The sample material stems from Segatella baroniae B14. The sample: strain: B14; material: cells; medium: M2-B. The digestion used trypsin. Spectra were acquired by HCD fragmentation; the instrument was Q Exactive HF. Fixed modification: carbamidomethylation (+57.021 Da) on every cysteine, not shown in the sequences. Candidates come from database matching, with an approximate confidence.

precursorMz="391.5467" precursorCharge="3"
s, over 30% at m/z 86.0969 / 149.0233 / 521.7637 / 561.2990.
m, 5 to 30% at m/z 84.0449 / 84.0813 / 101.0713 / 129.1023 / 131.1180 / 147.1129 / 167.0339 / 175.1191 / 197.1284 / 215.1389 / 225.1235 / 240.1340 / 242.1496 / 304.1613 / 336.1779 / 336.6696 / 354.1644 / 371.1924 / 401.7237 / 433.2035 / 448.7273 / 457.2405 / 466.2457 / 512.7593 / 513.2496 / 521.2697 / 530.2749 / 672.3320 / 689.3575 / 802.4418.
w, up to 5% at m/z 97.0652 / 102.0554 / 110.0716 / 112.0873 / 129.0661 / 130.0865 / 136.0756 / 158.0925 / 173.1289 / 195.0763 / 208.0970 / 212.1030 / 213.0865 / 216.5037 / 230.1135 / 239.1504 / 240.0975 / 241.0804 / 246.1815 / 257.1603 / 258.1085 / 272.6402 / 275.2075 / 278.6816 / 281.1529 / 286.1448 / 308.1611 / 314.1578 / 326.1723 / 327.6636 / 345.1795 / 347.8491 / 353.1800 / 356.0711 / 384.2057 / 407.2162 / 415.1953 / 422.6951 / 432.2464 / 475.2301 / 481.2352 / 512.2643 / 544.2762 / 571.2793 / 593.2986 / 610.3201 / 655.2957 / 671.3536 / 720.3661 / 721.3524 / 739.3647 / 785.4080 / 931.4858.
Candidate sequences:
1) LQELQKEER (0.99)
Mods: none
Formula: C49H85N15O18
Monoisotopic mass: 1171.6197 Da
Mass error: -1.2 ppm
Source protein: Formate acetyltransferase (pflB, D8E078)
Position in protein: 53-61
Taxon: Segatella baroniae
Order not fixed by the main ion series: none
Annotation:
E-H2O immonium	84.0449
K-NH3 immonium	84.0813
L/I immonium	86.0969
Q immonium	101.0713
E immonium	102.0554
R-NH3 immonium	112.0873
y1-NH3	158.0925
y1	175.1191
b2-NH3	225.1235
internal QE-CO	230.1135
internal QE-H2O	240.0975
b2	242.1496
internal QK	257.1603
internal QE	258.1085
y4-NH3 2+	272.6402
y4 2+	281.1529
y2	304.1613
y5-H2O 2+	336.1779
y5-NH3 2+	336.6696
y5 2+	345.1795
b3-H2O	353.1800
b3-NH3	354.1644
b3	371.1924
y6 2+	401.7237
y3-H2O	415.1953
y3	433.2035
y7-H2O 2+	457.2405
y7 2+	466.2457
y8-H2O 2+	521.2697
y8-NH3 2+	521.7637
y8 2+	530.2749
y4-NH3	544.2762
y4	561.2990
y5-H2O	671.3536
y5-NH3	672.3320
y5	689.3575
y6-NH3	785.4080
y6	802.4418
y7	931.4858